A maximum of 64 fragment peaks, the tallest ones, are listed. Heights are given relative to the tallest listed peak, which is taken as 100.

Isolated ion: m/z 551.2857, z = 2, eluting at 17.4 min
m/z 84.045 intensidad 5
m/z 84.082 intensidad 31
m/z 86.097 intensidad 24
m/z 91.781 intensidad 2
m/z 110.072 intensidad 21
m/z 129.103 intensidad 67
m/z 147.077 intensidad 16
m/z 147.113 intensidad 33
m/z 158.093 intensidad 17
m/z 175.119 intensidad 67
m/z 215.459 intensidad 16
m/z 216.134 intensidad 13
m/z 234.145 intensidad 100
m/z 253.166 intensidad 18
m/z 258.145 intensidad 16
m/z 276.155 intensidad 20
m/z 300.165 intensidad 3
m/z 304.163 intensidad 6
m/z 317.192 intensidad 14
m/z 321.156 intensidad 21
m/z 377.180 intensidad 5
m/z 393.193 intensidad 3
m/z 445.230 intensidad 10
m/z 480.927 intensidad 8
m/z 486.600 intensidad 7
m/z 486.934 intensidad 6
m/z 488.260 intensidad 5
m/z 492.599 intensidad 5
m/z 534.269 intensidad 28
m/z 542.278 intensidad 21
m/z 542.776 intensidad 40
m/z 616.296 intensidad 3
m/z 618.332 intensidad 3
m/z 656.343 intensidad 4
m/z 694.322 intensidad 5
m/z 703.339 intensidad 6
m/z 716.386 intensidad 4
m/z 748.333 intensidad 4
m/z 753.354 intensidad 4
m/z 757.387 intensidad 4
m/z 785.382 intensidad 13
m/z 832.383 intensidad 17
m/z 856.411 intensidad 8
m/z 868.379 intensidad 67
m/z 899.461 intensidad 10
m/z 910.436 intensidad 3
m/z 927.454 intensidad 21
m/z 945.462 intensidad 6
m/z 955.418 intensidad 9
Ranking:
* LREEQEAAR	confident
Chemical formula: C44H76N16O17
Bond coverage: 6 of 8
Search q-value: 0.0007
Observed mass: 1100.557 Da
Assigned peaks: y1 (175.119) | precursor-NH3++ (542.776) | imm. L/I (86.097) | precursor-H2O++ (542.278) | b8 (927.454) | b2-NH3 (253.166) | y7 (832.383) | y1-NH3 (158.093) | y3 (317.192) | b6 (785.382) | a8 (899.461) | b7 (856.411) | y6 (703.339) | imm. E-H2O (84.045) | a6 (757.387) | b5 (656.343) | b6++ (393.193) | y3-NH3 (300.165) | b8-NH3 (910.436)

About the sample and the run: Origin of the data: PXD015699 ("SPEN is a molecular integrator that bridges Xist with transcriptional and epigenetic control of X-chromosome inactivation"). Taxon: Mus musculus. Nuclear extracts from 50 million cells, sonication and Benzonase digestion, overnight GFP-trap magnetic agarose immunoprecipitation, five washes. Recorded for this sample: material: nuclear extract; extract: GFP-trap immunoprecipitate. enzyme=trypsin. Note that the data were acquired on Q Exactive HF-X with HCD fragmentation.